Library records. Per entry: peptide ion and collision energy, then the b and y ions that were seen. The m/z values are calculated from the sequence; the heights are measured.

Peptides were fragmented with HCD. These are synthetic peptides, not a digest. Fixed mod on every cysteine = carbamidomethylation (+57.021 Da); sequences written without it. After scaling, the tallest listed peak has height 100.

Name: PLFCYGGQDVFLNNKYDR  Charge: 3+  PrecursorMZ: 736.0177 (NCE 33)
175.119: 56.20 <y1>
211.144: 100.00 <b2>
290.146: 14.31 <y2>
291.156: 2.98 <y4++>
348.177: 4.15 <y5++>
358.213: 27.91 <b3>
405.199: 7.98 <y6++>
453.209: 35.45 <y3>
461.741: 11.01 <y7++>
518.243: 20.01 <b4>
535.275: 15.48 <y8++>
581.304: 19.23 <y4>
584.809: 8.00 <y9++>
642.323: 5.98 <y10++>
681.307: 9.06 <b5>
695.347: 28.32 <y5>
706.352: 3.85 <y11++>
734.863: 9.42 <y12++>
738.328: 8.73 <b6>
763.373: 26.12 <y13++>
795.349: 4.17 <b7>
809.390: 73.97 <y6>
844.905: 24.93 <y14++>
922.474: 64.75 <y7>
924.920: 25.37 <y15++>
998.455: 20.94 <y16++>
1038.435: 36.69 <b9>
1054.997: 5.70 <y17++>
1069.542: 80.62 <y8>
1137.503: 9.27 <b10>
1168.611: 20.01 <y9>
1283.638: 20.24 <y10>
1411.696: 3.55 <y11>
1468.718: 8.01 <y12>
1525.739: 17.02 <y13>
1688.803: 6.12 <y14>

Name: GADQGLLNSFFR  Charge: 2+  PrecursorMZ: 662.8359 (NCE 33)
129.066: 19.03 <b2>
175.119: 22.35 <y1>
244.093: 54.79 <b3>
322.187: 14.18 <y2>
372.151: 6.25 <b4>
429.173: 2.75 <b5>
469.256: 9.63 <y3>
541.293: 2.57 <y9++>
542.257: 5.23 <b6>
556.288: 26.83 <y4>
670.331: 72.90 <y5>
783.415: 100.00 <y6>
896.499: 30.47 <y7>
953.520: 91.46 <y8>
1081.579: 10.36 <y9>
1196.606: 5.43 <y10>

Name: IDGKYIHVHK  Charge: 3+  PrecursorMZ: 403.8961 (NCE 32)
147.113: 44.24 <y1>
229.118: 19.79 <b2>
260.653: 3.03 <y4++>
284.172: 100.00 <y2>
317.195: 0.82 <y5++>
383.240: 37.65 <y3>
398.727: 7.15 <y6++>
462.774: 14.62 <y7++>
491.285: 35.52 <y8++>
520.299: 56.98 <y4>
532.288: 3.25 <b9++>
548.799: 52.05 <y9++>
577.298: 18.59 <b5>
633.383: 47.22 <y5>
796.446: 80.62 <y6>
827.441: 1.51 <b7>
924.541: 1.41 <y7>
926.509: 3.60 <b8>

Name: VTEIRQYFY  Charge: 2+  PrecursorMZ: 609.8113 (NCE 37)
182.081: 53.61 <y1>
201.123: 27.20 <b2>
329.150: 29.15 <y2>
330.166: 8.62 <b3>
364.208: 8.17 <b6++>
599.351: 36.67 <b5>
727.410: 55.22 <b6>
776.373: 28.17 <y5>
889.457: 71.92 <y6>
890.473: 70.85 <b7>
1018.499: 100.00 <y7>
1037.542: 15.92 <b8>
1119.547: 78.22 <y8>

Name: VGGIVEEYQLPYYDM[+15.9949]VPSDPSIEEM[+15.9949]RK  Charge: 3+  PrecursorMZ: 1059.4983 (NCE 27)
147.113: 2.55 <y1>
157.097: 8.27 <b2>
214.119: 46.80 <b3>
303.214: 3.49 <y2>
327.203: 99.61 <b4>
426.271: 26.29 <b5>
450.249: 6.37 <y3>
503.255: 57.42 <y8++>
555.314: 14.60 <b6>
560.769: 3.73 <y9++>
579.292: 8.26 <y4>
604.285: 2.54 <y10++>
652.811: 54.00 <y11++>
684.356: 19.68 <b7>
702.345: 4.33 <y12++>
708.334: 10.79 <y5>
775.863: 4.79 <y13++>
821.419: 5.11 <y6>
833.377: 4.48 <y14++>
847.420: 14.55 <b8>
908.451: 3.13 <y7>
914.908: 3.43 <y15++>
975.478: 20.97 <b9>
1005.503: 100.00 <y8>
1044.966: 42.50 <y17++>
1088.562: 30.00 <b10>
1101.508: 11.33 <y18++>
1120.530: 3.34 <y9>
1165.538: 4.93 <y19++>
1247.069: 5.98 <y20++>
1304.615: 50.54 <y11>
1311.591: 3.31 <y21++>
1376.112: 5.97 <y22++>

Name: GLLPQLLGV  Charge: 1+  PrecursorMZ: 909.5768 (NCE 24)
171.113: 0.16 <b2>
175.108: 0.05 <y2>
284.197: 1.59 <b3>
288.192: 0.08 <y3>
381.250: 1.05 <b4>
401.276: 1.50 <y4>
509.308: 10.37 <b5>
529.334: 0.45 <y5>
622.392: 43.70 <b6>
626.387: 100.00 <y6>
735.476: 72.31 <b7>
739.471: 9.07 <y7>
792.498: 13.53 <b8>
852.555: 0.07 <y8>

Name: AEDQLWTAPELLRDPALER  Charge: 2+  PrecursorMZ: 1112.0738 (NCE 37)
175.119: 21.07 <y1>
201.087: 7.64 <b2>
304.162: 1.63 <y2>
316.114: 4.96 <b3>
417.246: 1.31 <y3>
444.173: 7.12 <b4>
488.283: 0.85 <y4>
541.819: 2.39 <y9++>
557.257: 5.57 <b5>
585.336: 100.00 <y5>
654.867: 2.87 <y11++>
690.386: 2.15 <y12++>
700.362: 2.56 <y6>
743.336: 1.87 <b6>
833.949: 1.56 <y14++>
890.491: 0.71 <y15++>
915.421: 0.89 <b8>
954.521: 6.02 <y16++>
1012.034: 1.54 <y17++>
1308.727: 1.12 <y11>
1379.764: 0.76 <y12>
1523.785: 1.00 <b13>
1638.812: 16.55 <b14>

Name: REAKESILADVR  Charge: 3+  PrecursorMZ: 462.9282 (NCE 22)
175.119: 1.36 <y1>
195.111: 0.56 <y3++>
243.145: 0.84 <b4++>
274.187: 74.12 <y2>
286.151: 0.83 <b2>
287.171: 1.88 <y5++>
307.666: 7.71 <b5++>
343.713: 1.06 <y6++>
351.182: 5.43 <b6++>
357.188: 3.16 <b3>
387.229: 0.37 <y7++>
389.214: 5.20 <y3>
407.725: 15.93 <b7++>
451.751: 0.98 <y8++>
460.251: 26.27 <y4>
464.267: 8.87 <b8++>
485.283: 6.73 <b4>
499.785: 2.54 <b9++>
551.317: 0.64 <y10++>
557.299: 100.00 <b10++>
573.336: 32.42 <y5>
606.833: 0.75 <b11++>
614.326: 5.80 <b5>
615.838: 0.37 <y11++>
686.420: 3.06 <y6>
701.358: 1.59 <b6>
773.452: 4.62 <y7>
814.442: 1.65 <b7>
902.494: 0.56 <y8>

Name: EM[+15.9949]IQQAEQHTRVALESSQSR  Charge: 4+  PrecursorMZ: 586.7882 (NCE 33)
175.119: 40.33 <y1>
262.151: 16.48 <y2>
277.085: 32.52 <b2>
390.210: 20.48 <y3>
457.576: 16.00 <y12+++>
477.242: 38.70 <y4>
543.276: 39.18 <y14+++>
551.279: 23.61 <b14+++>
564.274: 90.23 <y5>
566.955: 64.70 <y15+++>
609.642: 39.53 <y16+++>
617.331: 78.42 <y11++>
652.328: 28.81 <y17+++>
685.860: 64.65 <y12++>
690.023: 71.00 <y18+++>
693.316: 62.30 <y6>
749.890: 71.00 <y13++>
806.400: 63.92 <y7>
814.411: 58.64 <y14++>
849.930: 100.00 <y15++>
913.959: 69.29 <y16++>

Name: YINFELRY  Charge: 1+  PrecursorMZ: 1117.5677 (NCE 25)
391.198: 9.42 <b3>
451.266: 53.08 <y3>
667.309: 12.60 <b5>
727.377: 3.86 <y5>
780.393: 11.23 <b6>
936.494: 46.22 <b7>
954.504: 100.00 <y7>

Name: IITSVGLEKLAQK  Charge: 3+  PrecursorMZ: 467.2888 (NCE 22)
147.113: 0.83 <y1>
227.175: 13.95 <b2>
275.171: 0.23 <y2>
328.223: 0.66 <b3>
346.208: 0.35 <y3>
415.255: 0.15 <b4>
415.261: 0.15 <y7++>
443.771: 1.11 <y8++>
459.293: 0.42 <y4>
493.306: 2.03 <y9++>
527.829: 0.16 <b10++>
536.822: 4.51 <y10++>
587.346: 100.00 <y11++>
643.888: 13.66 <y12++>
716.430: 0.55 <y6>
886.536: 0.89 <y8>
985.604: 0.18 <y9>

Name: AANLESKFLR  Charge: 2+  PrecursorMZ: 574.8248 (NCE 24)
143.081: 14.51 <b2>
175.119: 15.48 <y1>
257.124: 49.39 <b3>
288.203: 6.46 <y2>
370.208: 15.82 <b4>
390.224: 2.40 <y6++>
435.271: 21.57 <y3>
446.766: 16.59 <y7++>
499.251: 10.72 <b5>
503.788: 100.00 <y8++>
539.306: 38.23 <y9++>
563.366: 11.77 <y4>
586.283: 3.18 <b6>
650.398: 52.64 <y5>
779.441: 68.60 <y6>
861.446: 2.62 <b8>
892.525: 22.29 <y7>
974.531: 5.74 <b9>
1006.568: 14.29 <y8>

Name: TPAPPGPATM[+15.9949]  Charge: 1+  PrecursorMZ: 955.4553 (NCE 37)
166.053: 11.08 <y1>
199.108: 30.13 <b2>
267.101: 38.35 <y2>
270.145: 47.73 <b3>
367.198: 27.37 <b4>
435.191: 43.46 <y4>
492.212: 15.94 <y5>
521.272: 31.59 <b6>
589.265: 63.23 <y6>
686.318: 100.00 <y7>
689.362: 6.16 <b8>